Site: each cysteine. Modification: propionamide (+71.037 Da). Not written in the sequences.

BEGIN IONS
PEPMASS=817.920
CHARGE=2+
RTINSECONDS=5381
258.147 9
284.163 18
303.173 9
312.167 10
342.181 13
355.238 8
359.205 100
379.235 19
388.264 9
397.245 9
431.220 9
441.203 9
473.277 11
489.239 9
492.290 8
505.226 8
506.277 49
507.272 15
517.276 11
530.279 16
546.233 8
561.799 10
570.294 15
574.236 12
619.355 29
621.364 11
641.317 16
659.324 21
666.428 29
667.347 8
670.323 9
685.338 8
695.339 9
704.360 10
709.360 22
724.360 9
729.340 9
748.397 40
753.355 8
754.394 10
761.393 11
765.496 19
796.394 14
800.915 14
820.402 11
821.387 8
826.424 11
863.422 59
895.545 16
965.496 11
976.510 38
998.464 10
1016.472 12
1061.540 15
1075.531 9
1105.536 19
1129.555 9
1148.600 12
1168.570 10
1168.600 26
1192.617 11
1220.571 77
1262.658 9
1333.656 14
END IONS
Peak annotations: y3 +PSR (359.205) | y4 +F (506.277) | y5 +L (619.355) | y6 +E (748.397) | y7 +D (863.422) | y8 +L (976.510) | y9 +E (1105.536) | y10 +D (1220.571) | y11 +I (1333.656) | b5 (530.279) | b6 +E (659.324) | b9 +LDE (1016.472) | b10 +L (1129.555) | y3-NH3 (342.181) | y4-NH3 (489.239) | b3-H2O (284.163) | b4-H2O (397.245) | b6-H2O (641.317) | b7-H2O (754.394) | b9-H2O (998.464) | internal DELF (505.226)
Peptide: LSTIDELDELFPSR
Confidence: very high
Also possible: none close
Modifications: none
Chemical formula: C72H115N17O26
Theoretical neutral mass: 1633.8199 Da
Bonds covered: 9 of 13
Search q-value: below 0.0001
Protein: SLIT and NTRK-like protein 4 (SLITRK4, Q8IW52)
Stretches of unproven order: L1-T3, P12-R14

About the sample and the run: Sample source (organism): Homo sapiens. Pathological Tau was isolated from post-mortem brains of people with different tauopathies (Alzheimer disease, familial AD, chronic traumatic encephalopathy, corticobasal degeneration, Pick's disease, progressive supranuclear palsy, dementia with Lewy bodies) and healthy controls to map disease-specific post-translational modifications. This subset holds data-dependent acquisition runs of sarkosyl-insoluble Tau fractions from Alzheimer disease and chronic traumatic encephalopathy cases. For digestion, trypsin was used. Run on timsTOF Pro.